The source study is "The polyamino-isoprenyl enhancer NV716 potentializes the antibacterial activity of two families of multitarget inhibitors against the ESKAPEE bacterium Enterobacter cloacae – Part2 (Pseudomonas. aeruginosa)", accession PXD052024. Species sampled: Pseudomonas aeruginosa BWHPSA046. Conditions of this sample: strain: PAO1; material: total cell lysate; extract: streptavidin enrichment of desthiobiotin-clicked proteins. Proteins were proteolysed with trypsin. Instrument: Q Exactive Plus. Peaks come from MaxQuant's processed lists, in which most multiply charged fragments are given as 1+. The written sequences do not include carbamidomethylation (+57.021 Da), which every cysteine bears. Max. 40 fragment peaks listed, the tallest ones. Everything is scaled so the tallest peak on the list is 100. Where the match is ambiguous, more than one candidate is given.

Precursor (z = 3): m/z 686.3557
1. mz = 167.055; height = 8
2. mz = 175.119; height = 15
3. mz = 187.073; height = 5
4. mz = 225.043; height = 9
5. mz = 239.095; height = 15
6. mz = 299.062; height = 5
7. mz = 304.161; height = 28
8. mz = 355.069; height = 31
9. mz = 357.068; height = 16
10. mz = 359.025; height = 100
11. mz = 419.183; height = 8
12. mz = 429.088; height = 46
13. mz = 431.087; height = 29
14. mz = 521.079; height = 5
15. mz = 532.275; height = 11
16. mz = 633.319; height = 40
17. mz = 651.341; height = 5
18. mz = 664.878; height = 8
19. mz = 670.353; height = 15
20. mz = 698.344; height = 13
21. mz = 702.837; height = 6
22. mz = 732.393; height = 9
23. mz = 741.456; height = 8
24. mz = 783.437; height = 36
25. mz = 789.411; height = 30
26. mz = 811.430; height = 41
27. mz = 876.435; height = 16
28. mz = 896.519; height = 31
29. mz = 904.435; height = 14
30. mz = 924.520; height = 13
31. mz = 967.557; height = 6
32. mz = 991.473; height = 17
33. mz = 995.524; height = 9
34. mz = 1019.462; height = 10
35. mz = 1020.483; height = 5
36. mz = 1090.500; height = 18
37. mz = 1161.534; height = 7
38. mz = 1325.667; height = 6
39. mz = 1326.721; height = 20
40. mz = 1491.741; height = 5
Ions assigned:
811.430  b16-NH3++
633.319  y5+
783.437  b7+
896.519  b8+
789.411  y7+
304.161  y2+
1090.500  y10+
175.119  y1+
670.353  b6+
904.435  y8+
532.275  y4+
1019.462  y9+
732.393  y6+
419.183  y3+
1161.534  y11+
1325.667  b13+
967.557  b9+
187.073  internal-AD
Assignment: RPVTTDLLAADS[Formyl]GVTLDER, 85%; else another sequence or form, 15%
Formula: C86H145N25O33 | Monoisotopic mass: 2056.0437 Da | Error: +0.8 ppm | Protein: Dihydrolipoyl dehydrogenase (lpdG, Q9I3D1) | Position in protein: 280-298 | Observed mass: 2056.045 Da